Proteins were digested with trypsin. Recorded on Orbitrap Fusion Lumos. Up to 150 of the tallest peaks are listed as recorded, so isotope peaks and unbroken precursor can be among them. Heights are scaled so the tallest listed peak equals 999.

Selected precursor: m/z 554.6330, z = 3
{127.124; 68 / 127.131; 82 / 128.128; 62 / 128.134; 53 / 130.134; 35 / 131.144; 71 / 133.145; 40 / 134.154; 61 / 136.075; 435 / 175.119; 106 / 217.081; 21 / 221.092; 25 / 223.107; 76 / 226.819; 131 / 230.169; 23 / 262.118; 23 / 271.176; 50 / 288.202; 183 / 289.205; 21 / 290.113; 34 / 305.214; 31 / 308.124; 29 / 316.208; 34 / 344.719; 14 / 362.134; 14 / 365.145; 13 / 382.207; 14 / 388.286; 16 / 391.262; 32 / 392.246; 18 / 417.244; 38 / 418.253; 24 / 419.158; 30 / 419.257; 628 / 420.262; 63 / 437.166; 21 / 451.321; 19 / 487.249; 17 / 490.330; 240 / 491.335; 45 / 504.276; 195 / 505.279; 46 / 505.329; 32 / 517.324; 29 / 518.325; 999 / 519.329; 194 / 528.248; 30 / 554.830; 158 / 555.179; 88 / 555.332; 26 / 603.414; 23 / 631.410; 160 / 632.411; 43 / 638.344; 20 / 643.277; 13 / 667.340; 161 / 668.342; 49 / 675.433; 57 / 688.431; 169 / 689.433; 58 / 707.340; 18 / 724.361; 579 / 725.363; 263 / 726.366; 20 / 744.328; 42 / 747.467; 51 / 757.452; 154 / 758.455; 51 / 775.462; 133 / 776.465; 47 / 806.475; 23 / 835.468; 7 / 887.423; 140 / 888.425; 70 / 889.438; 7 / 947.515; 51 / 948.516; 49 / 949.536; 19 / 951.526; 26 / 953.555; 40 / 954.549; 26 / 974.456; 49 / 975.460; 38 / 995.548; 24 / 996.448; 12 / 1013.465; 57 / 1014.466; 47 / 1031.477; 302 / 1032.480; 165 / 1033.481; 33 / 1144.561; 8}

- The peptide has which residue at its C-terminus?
  R = arginine.

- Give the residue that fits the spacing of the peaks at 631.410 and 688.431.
  The residue matching the gap of 57.021 is glycine (G), residue mass 57.021.

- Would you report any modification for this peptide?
  Yes, the peptide has a TMTpro tag on the N-terminus.

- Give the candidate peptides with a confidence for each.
  1. [TMTpro]-NVLGSYGYSEIR	99%

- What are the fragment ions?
  b2 518.325 | b1 419.257 | y6 724.361 | imm. Y 136.075 | y9 1031.477 | y6 iso1 725.363 | a2 490.330 | y4 504.276 | b2 iso1 519.329 | y2 288.202 | b4 688.431 | y9 iso1 1032.480 | y5 667.340 | b3 631.410 | b5-H2O 757.452 | y7 887.423 | b5 775.462 | y1 175.119 | tag reporter 127.131 | tag reporter 131.144 | y7 iso1 888.425 | tag reporter 127.124 | b1 iso1 420.262 | tag reporter 128.128 | tag reporter 134.154 | b4 iso1 689.433 | y9-H2O 1013.465 | tag reporter 128.134 | b5-H2O iso1 758.455 | a5 747.467 | y2-NH3 271.176 | y5 iso1 668.342 | y8 974.456 | y9-H2O iso1 1014.466 | b5 iso1 776.465 | y4 iso1 505.279 | a2 iso1 491.335 | b3 iso1 632.411 | tag reporter 133.145 | y3 417.244 | y8 iso1 975.460 | tag reporter 130.134 | internal GSY-H2O 290.113 | y9 iso2 1033.481 | a1 391.262 | whole tag 305.214 | internal GSY 308.124 | internal YG 221.092 | b7 995.548 | a3 603.414 | internal SE 217.081 | y2 iso1 289.205 | internal GYSE 437.166 | y6 iso2 726.366 | y6-NH3 707.340 | y4-NH3 487.249 | internal GSYG 365.145 | y10 1144.561

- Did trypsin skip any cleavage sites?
  There are none.

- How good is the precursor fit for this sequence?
  Taking 554.6321 as the calculated m/z, the error equals +1.6 ppm.

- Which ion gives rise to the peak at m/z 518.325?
  That's b2 at m/z 518.325, in other words the first 2 residues (NV), charge 1+.